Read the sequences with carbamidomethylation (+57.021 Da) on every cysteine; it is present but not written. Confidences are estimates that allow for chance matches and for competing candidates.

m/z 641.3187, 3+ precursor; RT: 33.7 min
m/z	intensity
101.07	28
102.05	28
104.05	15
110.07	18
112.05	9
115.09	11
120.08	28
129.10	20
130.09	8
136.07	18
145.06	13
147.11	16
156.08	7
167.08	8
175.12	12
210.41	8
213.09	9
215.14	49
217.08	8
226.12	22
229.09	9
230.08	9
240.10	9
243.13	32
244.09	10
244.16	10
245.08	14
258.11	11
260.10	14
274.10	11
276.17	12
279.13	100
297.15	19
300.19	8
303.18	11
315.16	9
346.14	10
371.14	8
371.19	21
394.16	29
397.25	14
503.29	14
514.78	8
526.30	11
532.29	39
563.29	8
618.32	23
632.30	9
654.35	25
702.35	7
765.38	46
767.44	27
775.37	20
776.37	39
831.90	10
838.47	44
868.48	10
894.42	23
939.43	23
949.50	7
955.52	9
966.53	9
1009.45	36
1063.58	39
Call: IEQMQDNPQAIQEHLK (confidence 0.99)
Formula: C81H132N24O28S
Backbone bonds with an ion: 10 of 15
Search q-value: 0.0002
Source protein: Stress-induced-phosphoprotein 1 (LOC116296946, A0A6P8I070)
Neutral mass: 1920.934 Da
Peptide ends: one end was not made by the enzyme
Order not shown by the fragments: I1-E2, M4-N7, H14-L15
Peak assignments:
101.07	28	immonium Q
102.05	28	immonium E
104.05	15	immonium M
110.07	18	immonium H
112.05	9	?
115.09	11	?
120.08	28	?
129.10	20	y1-H2O
130.09	8	y1-NH3
136.07	18	?
145.06	13	?
147.11	16	y1
156.08	7	?
167.08	8	?
175.12	12	?
210.41	8	?
213.09	9	?
215.14	49	a2
217.08	8	?
226.12	22	?
229.09	9	?
230.08	9	?
240.10	9	?
243.13	32	b2
244.09	10	?
244.16	10	?
245.08	14	?
258.11	11	?
260.10	14	?
274.10	11	?
276.17	12	?
279.13	100	?
297.15	19	internal-PQA
300.19	8	?
303.18	11	?
315.16	9	?
346.14	10	?
371.14	8	?
371.19	21	b3
394.16	29	?
397.25	14	y3
503.29	14	?
514.78	8	?
526.30	11	y4
532.29	39	y9++
563.29	8	?
618.32	23	?
632.30	9	?
654.35	25	y5
702.35	7	y12-NH3++
765.38	46	?
767.44	27	y6
775.37	20	?
776.37	39	y13++
831.90	10	y14-NH3++
838.47	44	y7
868.48	10	?
894.42	23	?
939.43	23	?
949.50	7	y8-NH3
955.52	9	?
966.53	9	y8
1009.45	36	?
1063.58	39	y9

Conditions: The sample was taken from Actinia fragacea. The enzyme used for digestion was trypsin. The measurements were made on Q Exactive HF.